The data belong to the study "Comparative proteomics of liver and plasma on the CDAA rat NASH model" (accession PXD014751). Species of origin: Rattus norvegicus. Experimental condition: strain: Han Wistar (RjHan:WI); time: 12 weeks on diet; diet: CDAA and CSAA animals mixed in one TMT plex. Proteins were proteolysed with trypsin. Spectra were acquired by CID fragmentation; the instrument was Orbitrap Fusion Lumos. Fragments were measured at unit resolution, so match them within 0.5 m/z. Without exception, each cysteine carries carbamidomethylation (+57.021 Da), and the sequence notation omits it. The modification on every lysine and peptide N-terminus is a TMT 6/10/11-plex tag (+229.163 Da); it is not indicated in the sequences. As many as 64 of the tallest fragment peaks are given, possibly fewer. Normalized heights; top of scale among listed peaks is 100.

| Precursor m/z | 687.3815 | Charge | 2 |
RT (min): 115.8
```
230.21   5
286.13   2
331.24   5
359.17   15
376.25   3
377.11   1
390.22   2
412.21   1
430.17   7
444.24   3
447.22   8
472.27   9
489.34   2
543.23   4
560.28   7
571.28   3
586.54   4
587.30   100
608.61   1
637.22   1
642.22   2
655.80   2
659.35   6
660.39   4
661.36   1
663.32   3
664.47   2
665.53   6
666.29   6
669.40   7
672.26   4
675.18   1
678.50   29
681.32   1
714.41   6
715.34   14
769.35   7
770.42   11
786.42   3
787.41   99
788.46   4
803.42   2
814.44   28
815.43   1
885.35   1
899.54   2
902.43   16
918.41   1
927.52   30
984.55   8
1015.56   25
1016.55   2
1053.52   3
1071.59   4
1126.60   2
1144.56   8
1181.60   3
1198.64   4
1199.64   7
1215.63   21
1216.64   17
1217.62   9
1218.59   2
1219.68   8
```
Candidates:
1. EIDQVIGSQR	0.99
Molecular formula: C55[13C]4H101N16[15N]O20 | Error: -2.1 ppm | Bond coverage: 9 of 9 | Precursor neutral mass: 1372.748 Da
Matched peaks: 390.22 = y3, 447.22 = y4, 560.28 = y5, 659.35 = y6, 787.41 = y7, 902.43 = y8, 1015.56 = y9, 359.17 = b1, 472.27 = b2, 587.30 = b3, 715.34 = b4, 814.44 = b5, 927.52 = b6, 984.55 = b7, 1071.59 = b8, 1199.64 = b9, 430.17 = y4-NH3, 543.23 = y5-NH3, 769.35 = y7-H2O, 770.42 = y7-NH3, 1053.52 = b8-H2O, 1181.60 = b9-H2O, 331.24 = a1, 444.24 = a2, 786.42 = a5, 678.50 = p-H2O²⁺, 788.46 = y7 13C, 815.43 = b5 13C, 1016.55 = y9 13C